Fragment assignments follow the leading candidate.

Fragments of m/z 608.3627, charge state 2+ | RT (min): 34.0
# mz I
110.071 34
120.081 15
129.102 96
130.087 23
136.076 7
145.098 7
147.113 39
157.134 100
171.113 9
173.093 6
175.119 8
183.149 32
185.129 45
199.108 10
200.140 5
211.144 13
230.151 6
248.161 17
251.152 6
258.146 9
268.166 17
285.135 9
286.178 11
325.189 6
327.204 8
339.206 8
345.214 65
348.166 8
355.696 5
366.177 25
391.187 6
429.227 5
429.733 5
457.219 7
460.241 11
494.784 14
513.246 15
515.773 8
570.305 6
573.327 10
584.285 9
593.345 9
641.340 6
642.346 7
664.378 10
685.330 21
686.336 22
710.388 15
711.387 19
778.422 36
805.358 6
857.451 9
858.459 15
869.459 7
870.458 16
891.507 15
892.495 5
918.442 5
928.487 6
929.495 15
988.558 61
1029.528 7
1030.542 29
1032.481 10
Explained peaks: 175.119 is y1+, 593.345 is y5+, 664.378 is y6+, 778.422 is y7+, 891.507 is y8+, 988.558 is y9+, 494.784 is y9++, 211.144 is b2-NH3+, 268.166 is b5-NH3++, 120.081 is imm. F
Peptide call: KVPLNAFASIR - 99%
Monoisotopic mass: 1214.7135 Da | Error: -2.2 ppm | Matched intensity: 18% | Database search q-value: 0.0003 | Residues whose order the peaks leave open: K1-V2, F7-I10

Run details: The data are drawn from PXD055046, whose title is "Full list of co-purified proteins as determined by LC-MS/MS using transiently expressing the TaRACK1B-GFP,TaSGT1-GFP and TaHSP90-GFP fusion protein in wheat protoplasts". This one is from Triticum aestivum. GFP-tagged wheat proteins TaRACK1B, TaSGT1 and TaHSP90 were transiently expressed in wheat protoplasts and immunoprecipitated to identify their co-purifying interacting proteins by LC-MS/MS. Each run holds the pull-down of one bait protein. The sample: material: protoplasts; genotype: transient expression of TaSGT1-GFP; treatment: bait TaSGT1-GFP; time: 16 h after transfection; extract: immunoprecipitation eluate. Digestion protease: trypsin. Method used for fragmentation: HCD.